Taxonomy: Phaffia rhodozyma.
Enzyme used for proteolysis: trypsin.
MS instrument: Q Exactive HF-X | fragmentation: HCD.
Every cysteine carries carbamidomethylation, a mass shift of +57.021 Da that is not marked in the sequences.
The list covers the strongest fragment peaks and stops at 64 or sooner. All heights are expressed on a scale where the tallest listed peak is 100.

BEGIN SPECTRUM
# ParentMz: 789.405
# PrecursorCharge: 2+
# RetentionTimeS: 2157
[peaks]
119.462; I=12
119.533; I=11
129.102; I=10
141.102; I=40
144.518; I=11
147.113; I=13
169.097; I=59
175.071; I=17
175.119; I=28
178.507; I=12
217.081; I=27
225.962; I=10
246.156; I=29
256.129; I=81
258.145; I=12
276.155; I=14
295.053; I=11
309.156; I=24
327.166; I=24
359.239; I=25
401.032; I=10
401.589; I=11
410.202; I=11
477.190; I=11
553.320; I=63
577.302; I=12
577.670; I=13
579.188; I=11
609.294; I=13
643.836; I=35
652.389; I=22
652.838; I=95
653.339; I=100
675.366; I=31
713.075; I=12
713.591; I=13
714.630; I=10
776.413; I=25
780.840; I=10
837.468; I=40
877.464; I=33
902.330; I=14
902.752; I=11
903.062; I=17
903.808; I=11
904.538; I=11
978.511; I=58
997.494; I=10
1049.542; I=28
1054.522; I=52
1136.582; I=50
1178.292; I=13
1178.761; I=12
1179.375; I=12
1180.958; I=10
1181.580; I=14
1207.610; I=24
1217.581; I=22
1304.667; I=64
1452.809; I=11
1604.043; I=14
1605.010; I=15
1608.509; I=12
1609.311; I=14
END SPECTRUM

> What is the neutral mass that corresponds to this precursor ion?
Applying (m/z − 1.00728) × 2 yields 1576.795 Da.

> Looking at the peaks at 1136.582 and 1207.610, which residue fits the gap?
The spacing comes out at 71.028. That corresponds to alanine (A), residue mass 71.037.

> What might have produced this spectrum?
- SSVPASATTTGTQLEK, 0.99

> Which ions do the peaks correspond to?
- 147.11: y1
- 276.16: y2
- 675.37: y6
- 776.41: y7
- 877.46: y8
- 978.51: y9
- 1049.54: y10
- 1136.58: y11
- 1207.61: y12
- 1304.67: y13
- 652.84: y13++
- 175.07: b2
- 129.10: y1-H2O
- 258.15: y2-H2O
- 643.84: y13-H2O++
- 256.13: b3-H2O
- 327.17: int PASA
- 653.34: y13++ iso1

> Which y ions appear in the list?
y1, y2, y6, y7, y8, y9, y10, y11, y12 and y13.

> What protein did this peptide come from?
Pinin/SDK/MemA protein (A0A0F7SIL7), residues 308 to 323.